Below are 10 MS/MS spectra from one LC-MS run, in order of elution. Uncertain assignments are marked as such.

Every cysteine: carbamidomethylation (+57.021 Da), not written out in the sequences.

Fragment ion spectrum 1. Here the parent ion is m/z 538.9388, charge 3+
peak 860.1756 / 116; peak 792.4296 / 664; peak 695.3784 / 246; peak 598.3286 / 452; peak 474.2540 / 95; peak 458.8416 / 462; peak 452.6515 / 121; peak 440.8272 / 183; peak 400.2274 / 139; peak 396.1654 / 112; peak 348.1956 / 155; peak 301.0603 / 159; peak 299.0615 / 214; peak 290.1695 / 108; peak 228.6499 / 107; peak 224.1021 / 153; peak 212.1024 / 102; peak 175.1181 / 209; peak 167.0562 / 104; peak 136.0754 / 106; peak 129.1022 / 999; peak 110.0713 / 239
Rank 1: TSS[Phospho]PGGKKPPPTPQR, 60% / TS[Phospho]SPGGKKPPPTPQR, 20% / T[Phospho]SSPGGKKPPPTPQR, 10%
Peak assignments (best match): 175.1181 -> y1; 212.1024 -> int PGG; 348.1956 -> y6²⁺; 400.2274 -> y3; 598.3286 -> y5; 695.3784 -> y6; 792.4296 -> y7

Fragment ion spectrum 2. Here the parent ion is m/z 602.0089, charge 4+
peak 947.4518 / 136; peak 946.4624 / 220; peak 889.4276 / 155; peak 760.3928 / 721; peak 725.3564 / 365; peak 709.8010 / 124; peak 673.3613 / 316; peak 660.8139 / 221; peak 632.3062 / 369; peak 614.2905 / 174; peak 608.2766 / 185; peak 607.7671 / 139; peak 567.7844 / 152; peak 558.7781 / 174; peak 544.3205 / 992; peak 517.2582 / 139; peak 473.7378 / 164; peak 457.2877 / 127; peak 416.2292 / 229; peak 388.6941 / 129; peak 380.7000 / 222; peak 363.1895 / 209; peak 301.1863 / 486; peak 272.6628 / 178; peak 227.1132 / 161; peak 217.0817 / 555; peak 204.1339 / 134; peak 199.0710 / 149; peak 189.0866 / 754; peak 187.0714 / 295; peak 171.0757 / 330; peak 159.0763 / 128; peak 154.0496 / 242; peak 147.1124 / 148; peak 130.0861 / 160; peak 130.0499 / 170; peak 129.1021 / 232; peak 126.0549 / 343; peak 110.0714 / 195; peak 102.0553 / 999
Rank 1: SESHRKS[Phospho]LGS[Phospho]TEGESESRPGK, 30% / SESHRKS[Phospho]LGST[Phospho]EGESESRPGK, 15% / SESHRKSLGS[Phospho]T[Phospho]EGESESRPGK, 10% / SES[Phospho]HRKS[Phospho]LGSTEGESESRPGK, 10%
Peak assignments (best match): 102.0553 -> E immonium; 110.0714 -> H immonium; 129.1021 -> y1-H2O; 130.0861 -> y1-NH3; 147.1124 -> y1; 159.0763 -> int EG-CO; 187.0714 -> int EG; 189.0866 -> a2; 199.0710 -> b2-H2O; 204.1339 -> y2; 217.0817 -> b2; 272.6628 -> y5²⁺; 301.1863 -> y3; 363.1895 -> b6²⁺; 380.7000 -> y7²⁺; 457.2877 -> y4; 544.3205 -> y5; 673.3613 -> y6; 709.8010 -> b13-H3PO4²⁺; 760.3928 -> y7; 889.4276 -> y8; 946.4624 -> y9

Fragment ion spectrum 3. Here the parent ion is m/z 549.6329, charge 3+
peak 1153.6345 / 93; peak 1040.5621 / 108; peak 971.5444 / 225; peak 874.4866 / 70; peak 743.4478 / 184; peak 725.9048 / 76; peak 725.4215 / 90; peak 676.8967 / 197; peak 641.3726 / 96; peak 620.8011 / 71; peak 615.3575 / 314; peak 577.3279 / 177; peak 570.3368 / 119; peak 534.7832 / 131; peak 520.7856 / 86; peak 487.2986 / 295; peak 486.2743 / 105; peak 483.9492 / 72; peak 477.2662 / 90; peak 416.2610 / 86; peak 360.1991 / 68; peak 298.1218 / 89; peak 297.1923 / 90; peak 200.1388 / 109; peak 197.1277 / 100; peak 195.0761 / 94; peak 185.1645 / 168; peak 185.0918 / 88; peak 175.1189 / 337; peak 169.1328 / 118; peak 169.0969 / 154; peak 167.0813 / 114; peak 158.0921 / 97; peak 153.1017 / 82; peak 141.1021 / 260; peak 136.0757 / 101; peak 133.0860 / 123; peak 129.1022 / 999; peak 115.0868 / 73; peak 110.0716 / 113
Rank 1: VPAKLS[Phospho]PMKQAQLR, 99%
Error: +1.8 ppm
Residues the ladder does not order: V1-P2, A3-S6, Q12-L13
Peak assignments: 141.1021 -> int PA-CO; 158.0921 -> y1-NH3; 169.0969 -> int PA; 169.1328 -> a2; 175.1189 -> y1; 197.1277 -> b2; 200.1388 -> int AK; 297.1923 -> int PAK; 416.2610 -> y3; 486.2743 -> y8²⁺; 487.2986 -> y4; 520.7856 -> y9-H3PO4²⁺; 577.3279 -> y10-H3PO4²⁺; 615.3575 -> y5; 641.3726 -> y11-H3PO4²⁺; 676.8967 -> y12-H3PO4²⁺; 725.4215 -> y13-H3PO4²⁺; 743.4478 -> y6; 874.4866 -> y7; 971.5444 -> y8; 1040.5621 -> y9-H3PO4

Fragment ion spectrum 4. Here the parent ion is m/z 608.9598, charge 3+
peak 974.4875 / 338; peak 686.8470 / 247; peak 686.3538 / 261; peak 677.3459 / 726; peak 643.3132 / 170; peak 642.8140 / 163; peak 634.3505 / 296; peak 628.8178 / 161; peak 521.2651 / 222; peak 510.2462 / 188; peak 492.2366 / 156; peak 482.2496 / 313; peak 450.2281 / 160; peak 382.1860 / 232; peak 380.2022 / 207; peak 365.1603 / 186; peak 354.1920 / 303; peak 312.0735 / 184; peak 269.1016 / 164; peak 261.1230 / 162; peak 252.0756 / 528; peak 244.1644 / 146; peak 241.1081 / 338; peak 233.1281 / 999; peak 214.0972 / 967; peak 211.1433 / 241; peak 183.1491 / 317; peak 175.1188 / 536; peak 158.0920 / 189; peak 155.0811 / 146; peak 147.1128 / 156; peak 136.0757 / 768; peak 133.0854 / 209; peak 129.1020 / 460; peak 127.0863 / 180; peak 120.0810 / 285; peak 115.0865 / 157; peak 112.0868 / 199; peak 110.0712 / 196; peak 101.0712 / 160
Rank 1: IPYPGRS[Phospho]PQDLASTSR, 99%
Error: +0.5 ppm
Residues the ladder does not order: I1-P2, Y3-S7, P8-D10, S13-S15
Peak assignments: 101.0712 -> Q immonium; 112.0868 -> R-NH3 immonium; 136.0757 -> Y immonium; 158.0920 -> y1-NH3; 175.1188 -> y1; 183.1491 -> a2; 211.1433 -> b2; 450.2281 -> y4; 521.2651 -> y5; 628.8178 -> y12-H3PO4²⁺; 634.3505 -> y6; 677.3459 -> y13-H3PO4²⁺; 974.4875 -> y9

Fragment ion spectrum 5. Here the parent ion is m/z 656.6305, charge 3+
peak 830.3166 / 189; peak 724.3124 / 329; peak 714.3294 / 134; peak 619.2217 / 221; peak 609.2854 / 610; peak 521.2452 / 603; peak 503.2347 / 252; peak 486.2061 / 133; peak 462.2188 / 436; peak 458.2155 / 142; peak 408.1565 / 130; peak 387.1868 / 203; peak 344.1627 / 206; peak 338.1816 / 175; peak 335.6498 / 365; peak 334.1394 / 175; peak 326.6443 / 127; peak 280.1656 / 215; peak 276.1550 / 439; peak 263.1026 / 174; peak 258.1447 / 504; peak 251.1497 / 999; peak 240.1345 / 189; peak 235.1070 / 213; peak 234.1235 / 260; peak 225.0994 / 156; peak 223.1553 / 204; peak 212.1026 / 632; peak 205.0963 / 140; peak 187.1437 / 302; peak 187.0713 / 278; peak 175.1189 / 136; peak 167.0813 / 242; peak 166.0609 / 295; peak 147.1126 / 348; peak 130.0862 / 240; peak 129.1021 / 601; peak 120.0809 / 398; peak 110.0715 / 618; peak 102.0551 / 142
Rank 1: LHSS[Phospho]NPNLSTLDFGEEK, 80% / LHS[Phospho]SNPNLSTLDFGEEK, 15%
Peak assignments (best match): 102.0551 -> E immonium; 110.0715 -> H immonium; 120.0809 -> F immonium; 129.1021 -> y1-H2O; 130.0862 -> y1-NH3; 147.1126 -> y1; 187.0713 -> int GE; 205.0963 -> int FG; 212.1026 -> int NP; 223.1553 -> a2; 225.0994 -> int HS; 235.1070 -> int DF-CO; 251.1497 -> b2; 258.1447 -> y2-H2O; 263.1026 -> int DF; 276.1550 -> y2; 334.1394 -> int FGE; 338.1816 -> b3; 387.1868 -> y3-H2O; 462.2188 -> y4; 521.2452 -> b5-H3PO4; 609.2854 -> y5; 619.2217 -> b5; 724.3124 -> y6; 830.3166 -> b7

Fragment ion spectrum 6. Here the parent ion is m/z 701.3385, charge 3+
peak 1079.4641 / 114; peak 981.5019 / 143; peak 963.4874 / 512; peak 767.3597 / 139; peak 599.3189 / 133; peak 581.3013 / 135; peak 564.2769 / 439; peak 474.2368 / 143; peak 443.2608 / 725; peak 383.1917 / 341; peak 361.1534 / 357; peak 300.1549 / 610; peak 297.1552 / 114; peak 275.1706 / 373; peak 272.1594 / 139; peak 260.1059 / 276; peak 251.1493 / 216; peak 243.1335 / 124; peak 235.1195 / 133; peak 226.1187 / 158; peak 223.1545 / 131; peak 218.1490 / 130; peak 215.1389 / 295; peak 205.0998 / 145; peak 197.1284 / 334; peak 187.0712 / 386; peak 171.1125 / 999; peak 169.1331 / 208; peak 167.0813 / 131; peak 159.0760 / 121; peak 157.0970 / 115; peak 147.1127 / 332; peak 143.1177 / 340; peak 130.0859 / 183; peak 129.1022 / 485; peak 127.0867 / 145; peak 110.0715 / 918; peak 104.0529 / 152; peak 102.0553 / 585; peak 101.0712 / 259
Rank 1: LGELTMQLHPVADSS[Phospho]PAGAK, 55% / LGELTMQLHPVADS[Phospho]SPAGAK, 35%
Peak assignments (best match): 101.0712 -> Q immonium; 102.0553 -> E immonium; 104.0529 -> M immonium; 110.0715 -> H immonium; 129.1022 -> y1-H2O; 130.0859 -> y1-NH3; 143.1177 -> a2; 147.1127 -> y1; 159.0760 -> int GE-CO; 169.1331 -> int PV-CO; 171.1125 -> b2; 187.0712 -> int GE; 197.1284 -> int PV; 215.1389 -> int LT; 218.1490 -> y2; 223.1545 -> int LH-CO; 226.1187 -> int PAG; 235.1195 -> int HP; 243.1335 -> int EL; 251.1493 -> int LH; 260.1059 -> int MQ; 272.1594 -> a3; 275.1706 -> y3; 297.1552 -> int PAGA; 300.1549 -> b3; 361.1534 -> int TMQ; 383.1917 -> int PVAD; 443.2608 -> y5; 474.2368 -> int LTMQ; 599.3189 -> y7-H3PO4; 981.5019 -> y11-H3PO4

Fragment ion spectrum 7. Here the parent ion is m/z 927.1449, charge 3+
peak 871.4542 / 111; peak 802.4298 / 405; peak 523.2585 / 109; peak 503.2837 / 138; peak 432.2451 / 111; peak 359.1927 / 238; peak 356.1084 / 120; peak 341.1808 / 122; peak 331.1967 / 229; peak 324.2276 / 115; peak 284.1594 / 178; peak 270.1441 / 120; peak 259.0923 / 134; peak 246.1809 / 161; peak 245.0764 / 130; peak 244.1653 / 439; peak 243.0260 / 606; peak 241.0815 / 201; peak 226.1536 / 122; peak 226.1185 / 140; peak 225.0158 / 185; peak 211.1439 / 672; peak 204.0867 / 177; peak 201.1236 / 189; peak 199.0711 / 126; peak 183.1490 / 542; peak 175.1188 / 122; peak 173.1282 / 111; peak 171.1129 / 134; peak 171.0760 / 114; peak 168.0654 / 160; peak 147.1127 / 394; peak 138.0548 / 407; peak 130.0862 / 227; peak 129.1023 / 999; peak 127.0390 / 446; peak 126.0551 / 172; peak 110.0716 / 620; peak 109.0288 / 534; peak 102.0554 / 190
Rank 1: ISTVAVQSVNAGAPLITSTS[Phospho]PTTATSPK, 50% / ISTVAVQSVNAGAPLITS[Phospho]TSPTTATSPK, 15% / ISTVAVQSVNAGAPLIT[Phospho]STSPTTATSPK, 15%
Peak assignments (best match): 129.1023 -> y1-H2O; 130.0862 -> y1-NH3; 147.1127 -> y1; 173.1282 -> a2; 201.1236 -> b2; 226.1185 -> int GAP; 226.1536 -> y2-H2O; 244.1653 -> y2; 284.1594 -> b3-H2O; 324.2276 -> int PLI; 331.1967 -> y3; 359.1927 -> int STVA; 432.2451 -> y4; 503.2837 -> y5; 802.4298 -> y8; 871.4542 -> y9-H3PO4

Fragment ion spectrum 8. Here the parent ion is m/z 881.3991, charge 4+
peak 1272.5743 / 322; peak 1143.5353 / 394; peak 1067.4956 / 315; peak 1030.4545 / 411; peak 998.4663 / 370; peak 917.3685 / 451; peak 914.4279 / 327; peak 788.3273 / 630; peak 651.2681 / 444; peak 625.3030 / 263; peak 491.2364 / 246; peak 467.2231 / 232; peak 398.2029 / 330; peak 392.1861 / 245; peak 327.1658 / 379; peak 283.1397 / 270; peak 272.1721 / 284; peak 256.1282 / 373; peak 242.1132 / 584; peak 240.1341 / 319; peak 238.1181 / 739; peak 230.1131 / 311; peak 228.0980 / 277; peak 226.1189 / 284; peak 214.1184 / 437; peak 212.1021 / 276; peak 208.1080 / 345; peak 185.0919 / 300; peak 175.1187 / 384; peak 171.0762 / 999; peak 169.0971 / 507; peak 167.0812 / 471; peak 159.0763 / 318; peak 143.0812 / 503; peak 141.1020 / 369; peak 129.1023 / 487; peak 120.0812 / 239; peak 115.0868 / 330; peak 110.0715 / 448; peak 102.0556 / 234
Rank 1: STAPSAAASASASAAASS[Phospho]PAGGGAEALELLEHCGVCR, 20% / S[Phospho]TAPSAAASASASAAASSPAGGGAEALELLEHCGVCR, 15% / ST[Phospho]APSAAASASASAAASSPAGGGAEALELLEHCGVCR, 15% / STAPSAAAS[Phospho]ASASAAASSPAGGGAEALELLEHCGVCR, 10%
Peak assignments (best match): 102.0556 -> E immonium; 110.0715 -> H immonium; 171.0762 -> b2-H2O; 175.1187 -> y1; 212.1021 -> int SAA-H2O; 214.1184 -> int AAA; 226.1189 -> int PAG; 230.1131 -> int SAA; 238.1181 -> int APS-H2O; 242.1132 -> b3-H2O; 256.1282 -> int APS; 283.1397 -> int PAGG; 327.1658 -> int APSA; 398.2029 -> int PSAAA; 491.2364 -> y4; 651.2681 -> y5; 788.3273 -> y6; 914.4279 -> y17²⁺; 917.3685 -> y7; 998.4663 -> y19²⁺; 1030.4545 -> y8; 1143.5353 -> y9; 1272.5743 -> y10

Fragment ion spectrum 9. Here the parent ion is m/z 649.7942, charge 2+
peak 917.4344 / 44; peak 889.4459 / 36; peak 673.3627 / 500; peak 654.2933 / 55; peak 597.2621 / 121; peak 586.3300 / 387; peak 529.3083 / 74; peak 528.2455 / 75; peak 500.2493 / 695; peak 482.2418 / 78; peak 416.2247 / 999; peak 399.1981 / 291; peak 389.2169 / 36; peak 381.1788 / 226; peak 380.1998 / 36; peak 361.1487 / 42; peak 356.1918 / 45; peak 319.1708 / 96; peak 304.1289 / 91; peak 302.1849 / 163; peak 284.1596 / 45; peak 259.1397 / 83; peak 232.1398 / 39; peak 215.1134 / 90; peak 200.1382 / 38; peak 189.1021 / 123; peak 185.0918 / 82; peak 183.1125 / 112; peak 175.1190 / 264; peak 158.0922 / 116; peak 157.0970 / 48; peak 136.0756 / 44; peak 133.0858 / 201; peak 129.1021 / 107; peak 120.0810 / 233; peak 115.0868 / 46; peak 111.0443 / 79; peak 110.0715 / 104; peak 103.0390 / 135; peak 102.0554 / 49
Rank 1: [Gln->pyro-Glu]-QSIS[Phospho]FSGLPSGR, 90% / [Gln->pyro-Glu]-QS[Phospho]ISFSGLPSGR, 5%
Error: +2.7 ppm
Residues the ladder does not order: Q1-F5
Peak assignments (best match): 120.0810 -> F immonium; 157.0970 -> int PS-CO; 158.0922 -> y1-NH3; 175.1190 -> y1; 185.0918 -> int PS; 215.1134 -> y2-NH3; 232.1398 -> y2; 284.1596 -> a3; 319.1708 -> y3; 381.1788 -> b4-H3PO4; 399.1981 -> y4-NH3; 416.2247 -> y4; 528.2455 -> b5-H3PO4; 529.3083 -> y5; 586.3300 -> y6; 673.3627 -> y7; 889.4459 -> y9-H3PO4

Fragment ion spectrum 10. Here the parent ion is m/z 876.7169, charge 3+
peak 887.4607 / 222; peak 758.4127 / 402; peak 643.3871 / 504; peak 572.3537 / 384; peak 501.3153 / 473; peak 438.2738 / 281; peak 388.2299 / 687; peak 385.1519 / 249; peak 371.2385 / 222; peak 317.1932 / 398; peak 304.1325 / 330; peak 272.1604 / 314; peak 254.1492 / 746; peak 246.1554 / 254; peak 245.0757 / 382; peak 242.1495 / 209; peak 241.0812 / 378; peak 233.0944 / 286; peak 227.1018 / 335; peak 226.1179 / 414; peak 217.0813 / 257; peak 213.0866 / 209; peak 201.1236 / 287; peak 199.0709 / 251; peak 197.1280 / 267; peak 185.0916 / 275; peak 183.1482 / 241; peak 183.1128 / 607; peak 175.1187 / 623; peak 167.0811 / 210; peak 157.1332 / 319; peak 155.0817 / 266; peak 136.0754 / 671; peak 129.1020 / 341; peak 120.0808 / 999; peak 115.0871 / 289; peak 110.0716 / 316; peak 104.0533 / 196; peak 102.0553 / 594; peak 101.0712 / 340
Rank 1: LSAITMALQYGS[Phospho]ES[Phospho]EEDAALAAAR, 55% / LSAIT[Phospho]MALQYGSES[Phospho]EEDAALAAAR, 10% / LSAITMALQY[Phospho]GSES[Phospho]EEDAALAAAR, 10% / LSAIT[Phospho]MALQYGS[Phospho]ESEEDAALAAAR, 5%
Peak assignments (best match): 101.0712 -> Q immonium; 102.0553 -> E immonium; 104.0533 -> M immonium; 136.0754 -> Y immonium; 175.1187 -> y1; 183.1128 -> b2-H2O; 201.1236 -> b2; 217.0813 -> int ED-CO; 233.0944 -> int TM; 242.1495 -> int LQ; 245.0757 -> int ED; 246.1554 -> y2; 254.1492 -> b3-H2O; 272.1604 -> b3; 304.1325 -> int TMA; 317.1932 -> y3; 388.2299 -> y4; 501.3153 -> y5; 572.3537 -> y6; 643.3871 -> y7; 758.4127 -> y8; 887.4607 -> y9

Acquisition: The specimen is from Homo sapiens. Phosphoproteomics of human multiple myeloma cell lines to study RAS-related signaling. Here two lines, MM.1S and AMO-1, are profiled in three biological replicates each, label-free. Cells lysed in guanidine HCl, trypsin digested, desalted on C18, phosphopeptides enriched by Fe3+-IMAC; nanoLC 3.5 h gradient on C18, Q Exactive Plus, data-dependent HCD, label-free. Recorded for this sample: health: multiple myeloma; strain: MM.1S; extract: phosphopeptide enrichment (Fe3+-IMAC). The proteins were cleaved with trypsin. Which instrument and fragmentation? Q Exactive Plus and HCD.